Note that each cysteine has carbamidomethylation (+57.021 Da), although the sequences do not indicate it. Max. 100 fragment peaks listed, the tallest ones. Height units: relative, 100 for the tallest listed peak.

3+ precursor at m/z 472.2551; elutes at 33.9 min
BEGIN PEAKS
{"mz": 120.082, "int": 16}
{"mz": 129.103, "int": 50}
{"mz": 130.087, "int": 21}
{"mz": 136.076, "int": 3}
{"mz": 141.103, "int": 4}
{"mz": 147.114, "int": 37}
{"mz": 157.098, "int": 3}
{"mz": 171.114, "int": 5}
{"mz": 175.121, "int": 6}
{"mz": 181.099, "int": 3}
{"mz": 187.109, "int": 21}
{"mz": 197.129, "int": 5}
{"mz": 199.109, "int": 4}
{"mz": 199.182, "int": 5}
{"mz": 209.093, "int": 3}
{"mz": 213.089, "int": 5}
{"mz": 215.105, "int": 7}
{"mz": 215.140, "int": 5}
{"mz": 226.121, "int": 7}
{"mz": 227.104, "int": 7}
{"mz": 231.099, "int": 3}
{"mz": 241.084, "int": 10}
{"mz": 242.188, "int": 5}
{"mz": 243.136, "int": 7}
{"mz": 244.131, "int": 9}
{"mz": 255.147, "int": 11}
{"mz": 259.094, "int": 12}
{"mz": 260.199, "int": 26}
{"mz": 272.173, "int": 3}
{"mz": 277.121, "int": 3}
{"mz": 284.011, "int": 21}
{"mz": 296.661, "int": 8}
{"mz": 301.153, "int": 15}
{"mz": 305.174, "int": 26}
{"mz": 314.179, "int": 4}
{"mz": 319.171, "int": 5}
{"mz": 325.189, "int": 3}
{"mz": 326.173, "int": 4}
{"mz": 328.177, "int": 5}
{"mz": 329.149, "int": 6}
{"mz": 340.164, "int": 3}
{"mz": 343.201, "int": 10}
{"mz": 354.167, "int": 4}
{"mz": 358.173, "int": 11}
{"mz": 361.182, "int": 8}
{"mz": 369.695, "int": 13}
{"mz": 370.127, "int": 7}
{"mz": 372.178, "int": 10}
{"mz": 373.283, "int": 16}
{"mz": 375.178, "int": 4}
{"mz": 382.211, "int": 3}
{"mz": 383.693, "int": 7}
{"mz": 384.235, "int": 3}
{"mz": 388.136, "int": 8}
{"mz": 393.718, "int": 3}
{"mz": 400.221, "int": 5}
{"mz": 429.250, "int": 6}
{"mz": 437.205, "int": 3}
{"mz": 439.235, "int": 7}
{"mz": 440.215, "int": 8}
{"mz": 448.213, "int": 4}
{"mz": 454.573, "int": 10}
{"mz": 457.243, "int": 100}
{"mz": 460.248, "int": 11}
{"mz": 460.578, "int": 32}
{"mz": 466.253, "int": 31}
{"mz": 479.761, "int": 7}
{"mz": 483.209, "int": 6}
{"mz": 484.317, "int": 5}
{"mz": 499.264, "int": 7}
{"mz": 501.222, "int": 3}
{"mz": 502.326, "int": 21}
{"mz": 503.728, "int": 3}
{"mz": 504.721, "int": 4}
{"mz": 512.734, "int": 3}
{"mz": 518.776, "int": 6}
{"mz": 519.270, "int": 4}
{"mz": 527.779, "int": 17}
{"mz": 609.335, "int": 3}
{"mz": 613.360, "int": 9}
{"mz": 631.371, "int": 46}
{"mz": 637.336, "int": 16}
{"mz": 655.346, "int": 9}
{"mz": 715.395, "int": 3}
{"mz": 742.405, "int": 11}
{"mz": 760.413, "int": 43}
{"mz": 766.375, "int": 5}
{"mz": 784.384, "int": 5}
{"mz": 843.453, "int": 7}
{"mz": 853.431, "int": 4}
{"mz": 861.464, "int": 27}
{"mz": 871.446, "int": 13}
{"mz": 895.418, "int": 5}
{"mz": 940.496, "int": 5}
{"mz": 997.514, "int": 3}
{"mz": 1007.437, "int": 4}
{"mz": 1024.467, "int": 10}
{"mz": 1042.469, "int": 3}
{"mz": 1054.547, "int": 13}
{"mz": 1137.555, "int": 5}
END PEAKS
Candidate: KDVGGPTEEELLK
Estimated confidence: high
Mods: none; Monoisotopic mass: 1413.7351 Da; Share of listed intensity explained: 73%; Measured neutral mass: 1413.743 Da; Stretches of unproven order: K1-D2
Labelled peaks: 129.103 -> y1-H2O, 130.087 -> y1-NH3, 147.114 -> y1, 157.098 -> internal VG, 171.114 -> internal PT-CO, 181.099 -> internal PT-H2O, 187.109 -> internal DV-CO, 199.109 -> internal PT, 213.089 -> internal TE-H2O, 215.105 -> internal DV, 215.140 -> internal EL-CO, 226.121 -> b2-H2O, 227.104 -> b2-NH3, 231.099 -> internal TE, 241.084 -> internal EE-H2O, 242.188 -> y2-H2O, 243.136 -> internal EL, 244.131 -> b2, 259.094 -> internal EE, 260.199 -> y2, 319.171 -> b7-H2O++, 325.189 -> b3-H2O, 326.173 -> b3-NH3, 328.177 -> b7++, 329.149 -> internal DVGG, 343.201 -> b3, 354.167 -> internal EEL-H2O, 370.127 -> internal EEE-H2O, 372.178 -> internal EEL, 373.283 -> y3, 382.211 -> b4-H2O, 383.693 -> b8-H2O++, 388.136 -> internal EEE, 400.221 -> b4, 429.250 -> a5, 439.235 -> b5-H2O, 440.215 -> b5-NH3, 448.213 -> b9-H2O++, 457.243 -> b5, 466.253 -> parent-H2O+++, 479.761 -> y8++, 484.317 -> y4-H2O, 499.264 -> y9-H2O++, 501.222 -> internal EEEL, 502.326 -> y4, 512.734 -> b10-H2O++, 527.779 -> y10-H2O++, 613.360 -> y5-H2O, 631.371 -> y5, 637.336 -> b7-H2O, 655.346 -> b7, 742.405 -> y6-H2O, 760.413 -> y6, 766.375 -> b8-H2O, 784.384 -> b8, 843.453 -> y7-H2O, 861.464 -> y7, 895.418 -> b9-H2O, 940.496 -> y8-H2O, 1024.467 -> b10-H2O, 1042.469 -> b10, 1054.547 -> y10-H2O, 1137.555 -> b11-H2O

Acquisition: The sample derives from Homo sapiens. The technique used to fragment the peptides was HCD.